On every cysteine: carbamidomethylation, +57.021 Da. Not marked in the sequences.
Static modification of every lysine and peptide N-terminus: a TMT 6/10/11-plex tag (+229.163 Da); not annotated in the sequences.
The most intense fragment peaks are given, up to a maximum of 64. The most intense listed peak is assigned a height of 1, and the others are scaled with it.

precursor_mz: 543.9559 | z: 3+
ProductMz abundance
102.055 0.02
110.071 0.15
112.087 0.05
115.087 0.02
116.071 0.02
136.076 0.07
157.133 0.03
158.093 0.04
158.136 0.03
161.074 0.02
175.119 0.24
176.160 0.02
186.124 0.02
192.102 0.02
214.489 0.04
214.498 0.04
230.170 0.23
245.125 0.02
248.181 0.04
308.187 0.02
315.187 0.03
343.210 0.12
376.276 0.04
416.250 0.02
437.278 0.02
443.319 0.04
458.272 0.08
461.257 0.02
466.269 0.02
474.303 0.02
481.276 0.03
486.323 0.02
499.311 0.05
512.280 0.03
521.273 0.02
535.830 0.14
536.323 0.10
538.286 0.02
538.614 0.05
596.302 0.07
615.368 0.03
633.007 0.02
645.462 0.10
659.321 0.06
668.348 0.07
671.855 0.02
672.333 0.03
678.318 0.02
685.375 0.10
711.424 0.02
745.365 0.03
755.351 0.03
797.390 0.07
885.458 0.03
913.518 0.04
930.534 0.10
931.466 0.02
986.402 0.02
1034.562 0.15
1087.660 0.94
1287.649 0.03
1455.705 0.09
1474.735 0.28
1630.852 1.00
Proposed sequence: NHDNCDKIR
Chance of being right: 90%
Lower-ranked matches: none
Modifications: only the fixed ones | Calculated mass: 1628.8459 Da | Precursor mass error: +0.0 ppm | Intensity explained: 20% | Backbone bonds with an ion: 4 of 8 | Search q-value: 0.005 | From protein: Syntaxin-binding protein 3 (STXBP3, O00186) | Residues: 398-406 | Organism: Homo sapiens | Observed mass: 1628.846 Da | Order taken from the database: N1-H2, N4-D6, K7-I8
Ions assigned: {"immonium H": 110.071, "immonium R-NH3": 112.087, "y(1)-NH3": 158.093, "y(1)": 175.119, "intact tag": 230.170, "b(2)": 481.276, "precursor-NH3^3": 538.286, "b(3)": 596.302, "y(3)": 645.462, "y(6)": 1034.562}

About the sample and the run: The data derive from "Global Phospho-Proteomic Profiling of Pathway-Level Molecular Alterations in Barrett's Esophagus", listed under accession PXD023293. The sample material stems from Homo sapiens. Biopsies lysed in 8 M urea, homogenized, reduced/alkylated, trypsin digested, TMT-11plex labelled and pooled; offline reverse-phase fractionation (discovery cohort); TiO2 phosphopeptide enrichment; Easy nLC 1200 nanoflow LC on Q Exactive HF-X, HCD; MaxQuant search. Sample conditions: material: esophageal biopsy; multiplexed: Barrett's esophagus, paired adjacent normal and non-Barrett's control biopsies. Peptides were generated by digestion with trypsin. Tandem mass spectra were obtained on Q Exactive HF-X. These are deconvoluted peaks, so an ion of higher charge, the precursor included, can appear at its 1+ m/z.